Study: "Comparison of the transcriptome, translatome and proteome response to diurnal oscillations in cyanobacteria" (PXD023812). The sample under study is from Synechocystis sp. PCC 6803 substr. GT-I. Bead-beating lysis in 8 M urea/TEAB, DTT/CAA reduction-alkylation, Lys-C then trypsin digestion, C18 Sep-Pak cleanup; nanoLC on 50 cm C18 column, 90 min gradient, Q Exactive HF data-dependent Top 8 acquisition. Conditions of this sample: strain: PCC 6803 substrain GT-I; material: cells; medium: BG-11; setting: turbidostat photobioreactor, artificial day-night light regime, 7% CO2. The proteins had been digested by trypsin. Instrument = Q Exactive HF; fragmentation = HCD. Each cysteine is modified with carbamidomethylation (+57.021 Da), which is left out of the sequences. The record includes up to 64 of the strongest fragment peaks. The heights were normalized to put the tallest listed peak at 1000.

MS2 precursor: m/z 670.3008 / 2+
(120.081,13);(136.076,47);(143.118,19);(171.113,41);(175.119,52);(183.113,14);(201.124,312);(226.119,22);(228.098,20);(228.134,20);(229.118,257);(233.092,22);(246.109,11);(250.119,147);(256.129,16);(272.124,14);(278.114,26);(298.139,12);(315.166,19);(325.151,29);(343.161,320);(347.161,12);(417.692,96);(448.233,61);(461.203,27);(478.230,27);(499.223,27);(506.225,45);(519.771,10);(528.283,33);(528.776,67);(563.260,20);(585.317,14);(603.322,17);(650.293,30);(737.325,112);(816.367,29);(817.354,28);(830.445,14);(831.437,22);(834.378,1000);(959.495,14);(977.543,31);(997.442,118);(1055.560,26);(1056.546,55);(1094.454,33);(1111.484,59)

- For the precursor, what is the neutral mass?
  1338.587 Da, calculated as (m/z − 1.00728) × 2.

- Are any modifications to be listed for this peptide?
  Modifications to report: none.

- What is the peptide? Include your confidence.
  DLNYPSSDCLR
How sure: 99%

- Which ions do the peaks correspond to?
  136.076 = imm Y, 175.119 = y1, 201.124 = a2, 228.134 = LN internal, 229.118 = b2, 250.119 = NY-CO internal, 272.124 = PSS internal, 278.114 = NY internal, 315.166 = a3, 325.151 = b3-H2O, 343.161 = b3, 417.692 = y7^2+, 448.233 = y3, 478.230 = a4, 499.223 = y8^2+, 506.225 = b4, 563.260 = y4, 650.293 = y5, 737.325 = y6, 816.367 = y7-H2O, 817.354 = y7-NH3, 834.378 = y7, 997.442 = y8, 1094.454 = y9-NH3, 1111.484 = y9

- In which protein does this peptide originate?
  Slr1066 protein (slr1066, P72902), residues 270 to 280.

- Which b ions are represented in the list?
  b2, b3 and b4.

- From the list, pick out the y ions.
  y1, y3, y4, y5, y6, y7, y8 and y9.

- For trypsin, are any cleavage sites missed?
  No site was missed.